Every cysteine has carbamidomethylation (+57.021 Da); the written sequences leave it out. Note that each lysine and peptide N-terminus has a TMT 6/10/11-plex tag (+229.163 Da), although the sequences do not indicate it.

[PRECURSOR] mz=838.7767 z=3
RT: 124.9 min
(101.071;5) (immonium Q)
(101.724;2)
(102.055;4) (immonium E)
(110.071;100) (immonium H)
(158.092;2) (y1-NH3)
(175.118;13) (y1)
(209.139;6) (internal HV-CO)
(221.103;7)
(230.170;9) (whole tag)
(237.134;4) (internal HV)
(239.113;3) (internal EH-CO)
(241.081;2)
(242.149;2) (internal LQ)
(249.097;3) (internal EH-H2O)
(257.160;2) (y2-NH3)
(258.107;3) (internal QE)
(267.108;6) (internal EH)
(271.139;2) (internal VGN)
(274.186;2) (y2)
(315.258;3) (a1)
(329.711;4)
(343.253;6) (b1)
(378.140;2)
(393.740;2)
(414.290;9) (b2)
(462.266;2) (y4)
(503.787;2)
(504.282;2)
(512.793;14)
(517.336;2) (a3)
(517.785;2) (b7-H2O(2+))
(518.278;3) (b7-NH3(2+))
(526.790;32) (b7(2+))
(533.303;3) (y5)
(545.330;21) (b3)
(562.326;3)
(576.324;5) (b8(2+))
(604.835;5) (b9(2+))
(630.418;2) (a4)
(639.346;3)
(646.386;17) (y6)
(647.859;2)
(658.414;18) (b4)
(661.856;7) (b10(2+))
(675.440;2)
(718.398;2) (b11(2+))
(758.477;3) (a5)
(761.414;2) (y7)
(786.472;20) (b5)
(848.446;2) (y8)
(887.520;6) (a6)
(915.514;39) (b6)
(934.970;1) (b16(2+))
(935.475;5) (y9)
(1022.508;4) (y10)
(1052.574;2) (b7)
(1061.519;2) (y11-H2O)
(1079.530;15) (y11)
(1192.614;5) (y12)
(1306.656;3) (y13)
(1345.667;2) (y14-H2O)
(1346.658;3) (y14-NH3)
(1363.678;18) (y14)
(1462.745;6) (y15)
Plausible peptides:
1. LAMLQEHVGNLGSSSDLASTVR | 0.99
Modifications: only the fixed ones
Elemental formula: C103[13C]4H181N30[15N]O36S
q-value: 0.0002
Taxon: Mus musculus

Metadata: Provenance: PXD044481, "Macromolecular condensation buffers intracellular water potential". Species: Mus musculus. The sample: material: primary lung fibroblasts; tmt channels: control, hypoosmotic, hyperosmotic, low temperature, high temperature (duplicates) mixed in one run. Digestion: trypsin. The spectra come from Q Exactive, and fragmentation was by HCD.